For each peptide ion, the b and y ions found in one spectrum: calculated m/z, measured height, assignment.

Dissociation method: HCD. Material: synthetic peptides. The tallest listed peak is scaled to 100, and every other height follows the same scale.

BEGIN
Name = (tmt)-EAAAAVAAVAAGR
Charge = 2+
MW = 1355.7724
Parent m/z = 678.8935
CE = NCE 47
ProductMz Abundance label
=============================
175.12    57        y1
232.14    14        y2
303.18    13        y3
359.21    71        b1
374.21    17        y4
430.25    43        b2
473.28    17        y5
501.29    43        b3
544.32    14        y6
572.32    58        b4
615.36    15        y7
643.36    100       b5
714.43    8         y8
742.43    35        b6
785.46    8         y9
813.47    24        b7
856.50    8         y10
884.50    13        b8
927.54    6         y11
998.57    11        y12
END

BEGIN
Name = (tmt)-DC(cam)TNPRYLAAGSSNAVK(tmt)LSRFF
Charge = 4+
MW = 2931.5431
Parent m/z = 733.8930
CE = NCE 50
ProductMz Abundance label
=============================
166.09    14        y1
235.13    4         y3²⁺
313.15    16        y2
345.20    98        b1
469.26    13        y3
487.24    26        b6²⁺
505.23    45        b2
556.29    17        y4
568.77    10        b7²⁺
606.28    32        b3
625.31    16        b8²⁺
660.83    19        b9²⁺
669.37    10        y5
696.35    5         b10²⁺
720.32    100       b4
724.86    16        b11²⁺
755.40    8         b17³⁺
768.38    5         b12²⁺
811.89    7         b13²⁺
817.37    8         b5
868.91    16        b14²⁺
1026.63   4         y6
END

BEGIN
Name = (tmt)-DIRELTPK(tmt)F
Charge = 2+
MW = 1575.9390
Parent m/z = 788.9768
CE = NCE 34
ProductMz Abundance label
=============================
166.09    2         y1
345.20    10        b1
458.28    2         b2
523.34    1         y2
560.34    2         y7²⁺
616.88    100       y8²⁺
620.40    15        y3
706.44    6         b8²⁺
721.44    4         y4
743.42    2         b4
856.51    1         b5
963.57    2         y6
1232.76   2         y8
END

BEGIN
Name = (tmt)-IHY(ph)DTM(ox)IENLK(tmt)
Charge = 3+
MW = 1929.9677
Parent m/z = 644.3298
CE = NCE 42
ProductMz Abundance label
=============================
240.66    11        b2²⁺
343.25    25        b1
362.18    18        b3²⁺
376.28    78        y1
419.69    100       b4²⁺
470.21    44        b5²⁺
480.31    40        b2
489.36    33        y2
543.73    15        b6²⁺
603.40    40        y3
723.34    5         b3
732.45    28        y4
838.37    16        b4
845.53    8         y5
939.42    6         b5
1086.45   1         b6
END

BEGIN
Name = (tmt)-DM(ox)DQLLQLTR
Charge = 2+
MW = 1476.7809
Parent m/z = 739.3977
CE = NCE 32
ProductMz Abundance label
=============================
175.12    59        y1
276.17    8         y2
345.20    42        b1
389.25    6         y3
517.31    10        y4
607.26    36        b3
630.39    10        y5
735.32    19        b4
743.48    8         y6
848.40    29        b5
871.54    100       y7
961.49    21        b6
986.56    22        y8
1089.54   20        b7
1133.60   11        y9
1202.63   7         b8
1303.68   12        b9
END

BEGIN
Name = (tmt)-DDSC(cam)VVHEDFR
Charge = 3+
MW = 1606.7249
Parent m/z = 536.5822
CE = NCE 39
ProductMz Abundance label
=============================
175.12    16        y1
322.19    100       y2
345.20    4         b1
352.16    19        y5²⁺
401.70    2         y6²⁺
437.21    9         y3
460.22    17        b2
547.26    18        b3
566.26    16        y4
703.32    35        y5
707.29    48        b4
802.38    16        y6
806.36    24        b5
901.45    2         y7
905.42    9         b6
END